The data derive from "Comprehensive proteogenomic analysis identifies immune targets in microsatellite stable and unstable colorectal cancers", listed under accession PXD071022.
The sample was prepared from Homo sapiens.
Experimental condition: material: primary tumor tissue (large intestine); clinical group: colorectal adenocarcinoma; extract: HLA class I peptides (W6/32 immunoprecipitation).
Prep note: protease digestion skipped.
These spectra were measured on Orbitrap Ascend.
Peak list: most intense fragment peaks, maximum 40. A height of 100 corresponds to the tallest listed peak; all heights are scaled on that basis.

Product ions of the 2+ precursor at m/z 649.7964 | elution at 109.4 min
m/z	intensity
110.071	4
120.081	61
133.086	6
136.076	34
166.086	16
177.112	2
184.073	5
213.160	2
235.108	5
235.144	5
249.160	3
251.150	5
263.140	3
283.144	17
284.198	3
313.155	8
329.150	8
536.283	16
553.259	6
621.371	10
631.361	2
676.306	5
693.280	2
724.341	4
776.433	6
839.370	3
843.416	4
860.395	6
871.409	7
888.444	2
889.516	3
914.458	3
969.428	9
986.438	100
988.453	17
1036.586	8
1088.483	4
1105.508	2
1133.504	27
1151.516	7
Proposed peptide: FYQREFDFF 0.99
Calculated monoisotopic mass: 1297.5768 Da; Precursor error: +1.1 ppm; Cleavages seen: 7 of 8; Stretches of unproven order: R4-E5
Peak labels: [(166.086, "y1"), (313.155, "y2"), (860.395, "y6"), (988.453, "y7"), (1151.516, "y8"), (724.341, "b5"), (871.409, "b6"), (986.438, "b7"), (1133.504, "b8"), (283.144, "a2"), (843.416, "a6"), (1105.508, "a8"), (120.081, "Imm-F"), (136.076, "Imm-Y")]